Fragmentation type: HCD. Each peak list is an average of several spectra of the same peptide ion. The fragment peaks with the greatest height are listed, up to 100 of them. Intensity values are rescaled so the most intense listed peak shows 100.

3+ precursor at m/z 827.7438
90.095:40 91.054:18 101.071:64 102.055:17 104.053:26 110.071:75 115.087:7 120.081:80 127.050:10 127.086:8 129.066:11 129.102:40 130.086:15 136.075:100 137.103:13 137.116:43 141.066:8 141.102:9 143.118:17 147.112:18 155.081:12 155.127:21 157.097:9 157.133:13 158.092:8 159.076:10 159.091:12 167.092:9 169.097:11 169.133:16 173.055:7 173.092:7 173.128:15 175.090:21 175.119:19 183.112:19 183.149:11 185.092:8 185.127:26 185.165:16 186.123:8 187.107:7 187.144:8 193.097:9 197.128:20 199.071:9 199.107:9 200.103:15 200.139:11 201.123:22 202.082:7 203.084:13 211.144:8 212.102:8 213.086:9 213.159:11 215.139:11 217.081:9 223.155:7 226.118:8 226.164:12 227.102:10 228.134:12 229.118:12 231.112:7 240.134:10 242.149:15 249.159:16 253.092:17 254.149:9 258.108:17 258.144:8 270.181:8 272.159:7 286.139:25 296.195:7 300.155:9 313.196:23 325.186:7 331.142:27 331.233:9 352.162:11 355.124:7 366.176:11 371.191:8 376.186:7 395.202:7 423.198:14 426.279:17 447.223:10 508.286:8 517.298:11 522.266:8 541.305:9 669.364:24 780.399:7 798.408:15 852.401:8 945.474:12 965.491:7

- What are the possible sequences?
  MAQVAVDHILGSENAFEGADLSAK(+8) (prob. 99%)

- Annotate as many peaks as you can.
  101.07 → imm(Q)
102.06 → imm(E)
104.05 → imm(M)
110.07 → imm(H)
120.08 → imm(F)
137.12 → y1-H2O
155.13 → y1
175.09 → a2
203.08 → b2
226.16 → y2
240.13 → internal LGS-H2O
254.15 → internal LSA-H2O
258.11 → internal EGA
258.14 → internal LGS
270.18 → internal VAV
272.16 → internal LSA
286.14 → internal AVD
300.16 → internal ADL
313.20 → y3
331.14 → b3
352.16 → internal VDH
366.18 → internal DHI
423.20 → internal AVDH
426.28 → y4
541.31 → y5
669.36 → y7
780.40 → y8-H2O
798.41 → y8
852.40 → b8
945.47 → y9
965.49 → b9

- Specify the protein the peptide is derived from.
  Nitrite reductase (NADH) large subunit (nirB, P08201), residues 299 to 322.

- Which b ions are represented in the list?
  b2, b3, b8 and b9.

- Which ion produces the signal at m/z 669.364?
  It is y7 at m/z 669.364: the last 7 residues (GADLSAK), charge 1+.

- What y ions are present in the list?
  y1, y2, y3, y4, y5, y7, y8 and y9.